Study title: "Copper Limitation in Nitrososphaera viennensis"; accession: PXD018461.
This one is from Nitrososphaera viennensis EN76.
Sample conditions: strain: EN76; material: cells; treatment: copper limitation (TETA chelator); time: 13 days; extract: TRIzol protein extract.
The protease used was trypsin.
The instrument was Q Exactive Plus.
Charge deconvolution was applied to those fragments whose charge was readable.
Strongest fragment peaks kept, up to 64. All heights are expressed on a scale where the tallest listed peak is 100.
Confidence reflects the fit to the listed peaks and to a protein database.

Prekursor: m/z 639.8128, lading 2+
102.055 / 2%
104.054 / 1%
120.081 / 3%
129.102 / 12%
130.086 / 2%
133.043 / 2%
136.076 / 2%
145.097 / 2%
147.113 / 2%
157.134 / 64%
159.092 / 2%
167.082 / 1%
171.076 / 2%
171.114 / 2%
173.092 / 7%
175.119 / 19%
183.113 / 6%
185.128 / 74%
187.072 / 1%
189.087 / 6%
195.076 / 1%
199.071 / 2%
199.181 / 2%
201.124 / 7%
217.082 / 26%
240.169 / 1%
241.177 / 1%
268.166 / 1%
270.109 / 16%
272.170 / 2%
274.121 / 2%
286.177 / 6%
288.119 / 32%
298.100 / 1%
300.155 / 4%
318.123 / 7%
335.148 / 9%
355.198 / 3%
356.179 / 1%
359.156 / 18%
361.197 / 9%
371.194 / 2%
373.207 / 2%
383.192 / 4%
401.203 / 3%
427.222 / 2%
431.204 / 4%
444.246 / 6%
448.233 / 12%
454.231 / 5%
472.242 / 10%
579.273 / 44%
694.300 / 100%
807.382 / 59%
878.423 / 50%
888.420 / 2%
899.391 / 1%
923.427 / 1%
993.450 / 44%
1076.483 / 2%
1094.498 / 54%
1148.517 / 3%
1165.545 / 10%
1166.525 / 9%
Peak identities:
- 175.119: y1 +R
- 335.148: y2 +C(+57.02)
- 448.233: y3 +L
- 579.273: y4 +M
- 694.300: y5 +D
- 807.382: y6 +I
- 878.423: y7 +A
- 993.450: y8 +D
- 1094.498: y9 +T
- 1165.545: y10 +A
- 185.128: b2 +LA
- 286.177: b3 +T
- 401.203: b4 +D
- 472.242: b5 +A
- 318.123: y2-NH3
- 431.204: y3-NH3
- 1076.483: y9-H2O
- 1148.517: y10-NH3
- 268.166: b3-H2O
- 383.192: b4-H2O
- 454.231: b5-H2O
- 157.134: a2
- 373.207: a4
- 444.246: a5
- 145.097: internal AT-CO
- 173.092: internal AT
- 187.072: internal DA
- 189.087: internal TD-CO
- 199.071: internal TD-H2O
- 217.082: internal TD
- 270.109: internal ATD-H2O
- 274.121: internal LC(+57.02)
- 288.119: internal ATD
- 300.155: internal DAI
- 359.156: internal ATDA
- 104.054: immonium M
- 133.043: immonium C(cam)
Putative peptide: LATDAIDMLC(+57.02)R (confidence 99%)
Modified residues: carbamidomethylation on C10
Elemental formula: C52H91N15O18S2
Calculated monoisotopic mass: 1277.6108 Da
Explained intensity: 90%
Backbone bonds with an ion: 10 of 10
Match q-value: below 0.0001
Taxon: Nitrososphaera viennensis
Observed mass: 1277.611 Da